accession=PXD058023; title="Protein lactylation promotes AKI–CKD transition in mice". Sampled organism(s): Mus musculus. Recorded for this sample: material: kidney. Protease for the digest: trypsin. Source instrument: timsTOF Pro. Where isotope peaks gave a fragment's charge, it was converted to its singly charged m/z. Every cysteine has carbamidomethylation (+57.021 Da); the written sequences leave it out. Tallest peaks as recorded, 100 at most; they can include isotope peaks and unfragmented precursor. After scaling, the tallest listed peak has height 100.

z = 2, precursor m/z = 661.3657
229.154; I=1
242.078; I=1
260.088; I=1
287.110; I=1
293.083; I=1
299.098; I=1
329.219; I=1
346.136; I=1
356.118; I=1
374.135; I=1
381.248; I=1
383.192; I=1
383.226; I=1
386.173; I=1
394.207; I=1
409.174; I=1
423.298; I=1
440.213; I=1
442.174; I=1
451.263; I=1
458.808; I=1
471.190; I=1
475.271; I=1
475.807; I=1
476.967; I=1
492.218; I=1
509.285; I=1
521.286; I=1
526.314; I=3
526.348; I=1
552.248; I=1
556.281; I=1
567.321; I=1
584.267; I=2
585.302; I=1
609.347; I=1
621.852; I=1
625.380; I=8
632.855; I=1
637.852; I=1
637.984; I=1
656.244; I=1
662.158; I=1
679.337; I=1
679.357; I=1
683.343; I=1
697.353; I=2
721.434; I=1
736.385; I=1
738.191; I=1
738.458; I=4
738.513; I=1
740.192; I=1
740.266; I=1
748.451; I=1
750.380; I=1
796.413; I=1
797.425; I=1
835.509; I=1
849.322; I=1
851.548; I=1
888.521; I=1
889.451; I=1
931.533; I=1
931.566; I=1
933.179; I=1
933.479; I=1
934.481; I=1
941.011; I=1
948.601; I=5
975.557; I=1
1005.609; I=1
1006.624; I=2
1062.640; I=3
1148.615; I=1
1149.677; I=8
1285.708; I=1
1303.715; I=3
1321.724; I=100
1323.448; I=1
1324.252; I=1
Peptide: GDSGGPLIVHK[+86.0368]R
Chance of being right: 90%
Modified residues: hydroxyisobutyrylation on K11 | Calculated mass: 1320.7150 Da | Intensity explained: 87% | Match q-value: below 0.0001 | Neutral mass: 1320.717 Da
Fragment annotation:
mz,ion
242.078,b3-H2O
260.088,b3
299.098,b4-H2O
346.136,a5
356.118,b5-H2O
374.135,b5
381.248,int GPLI
423.298,int PLIV
471.190,b6
509.285,y3-NH3
526.314,y3
584.267,b7
625.380,y4
632.855,y11^2
679.337,b8-H2O
697.353,b8
721.434,y5-NH3
738.458,y5
796.413,b9
851.548,y6
931.566,y7-NH3
933.479,b10
948.601,y7
1062.640,y9
1149.677,y10
1321.724,precursor